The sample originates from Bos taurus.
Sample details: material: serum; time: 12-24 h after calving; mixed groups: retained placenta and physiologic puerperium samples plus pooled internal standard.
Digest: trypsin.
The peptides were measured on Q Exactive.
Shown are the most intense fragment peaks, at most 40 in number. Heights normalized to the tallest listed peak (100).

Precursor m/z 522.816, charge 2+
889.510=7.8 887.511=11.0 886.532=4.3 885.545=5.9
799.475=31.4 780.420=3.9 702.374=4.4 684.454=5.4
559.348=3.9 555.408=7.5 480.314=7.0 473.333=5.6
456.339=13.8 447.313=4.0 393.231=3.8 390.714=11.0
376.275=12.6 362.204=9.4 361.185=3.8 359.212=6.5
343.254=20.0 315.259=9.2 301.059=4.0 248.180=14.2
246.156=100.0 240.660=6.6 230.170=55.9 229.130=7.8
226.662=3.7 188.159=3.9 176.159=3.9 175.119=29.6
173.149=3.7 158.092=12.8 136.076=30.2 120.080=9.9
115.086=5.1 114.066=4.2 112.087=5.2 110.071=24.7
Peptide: [TMT6plex]-LLVEDAR
Confidence: 99%
Chemical formula: C43[13C]4H82N11[15N]O14
Backbone bonds with an ion: 6 of 6
Assignments: 112.09 Imm-R-NH3 | 158.09 y1-NH3+ | 175.12 y1+ | 229.13 y2-NH3+ | 230.17 cleaved tag | 246.16 y2+ | 315.26 a1+ | 343.25 b1+ | 361.19 y3+ | 456.34 b2+ | 555.41 b3+ | 684.45 b4+ | 702.37 y6+ | 799.48 b5+